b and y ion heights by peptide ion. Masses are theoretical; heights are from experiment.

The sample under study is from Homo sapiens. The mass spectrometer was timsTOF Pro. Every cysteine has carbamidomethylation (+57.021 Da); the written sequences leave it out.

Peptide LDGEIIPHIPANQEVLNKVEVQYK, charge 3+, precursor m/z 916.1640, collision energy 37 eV
229.118  645 "b2"; 415.182  379 "b4"; 528.266  443 "b5"; 537.303  443 "y4"; 543.303  341 "b10(2+)"; 641.350  999 "b6"; 765.414  468 "y6"; 1005.044  126 "y17(2+)"; 1053.571  443 "y18(2+)"; 1166.655  531 "y20(2+)";
1219.158  632 "b22(2+)"

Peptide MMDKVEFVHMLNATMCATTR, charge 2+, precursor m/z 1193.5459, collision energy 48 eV
377.214  373 "y3"; 448.251  999 "y4"; 605.279  559 "b5"; 734.321  133 "b6"; 739.323  293 "y6"; 840.370  133 "y7"; 881.390  320 "b7"; 980.458  293 "b8"; 1025.450  453 "y9"; 1138.534  293 "y10";
1361.641  306 "b11"

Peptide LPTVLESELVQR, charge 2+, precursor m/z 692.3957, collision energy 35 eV
211.144  614 "b2"; 303.178  123 "y2"; 312.192  491 "b3"; 402.246  96 "y3"; 411.260  377 "b4"; 515.330  88 "y4"; 524.344  482 "b5"; 644.373  508 "y5"; 653.387  447 "b6"; 731.405  430 "y6";
860.447  999 "y7"; 869.461  88 "b8"; 973.531  508 "y8"; 982.546  342 "b9"; 1072.600  193 "y9"; 1173.647  421 "y10"; 1209.672  298 "b11"; 1270.700  430 "y11"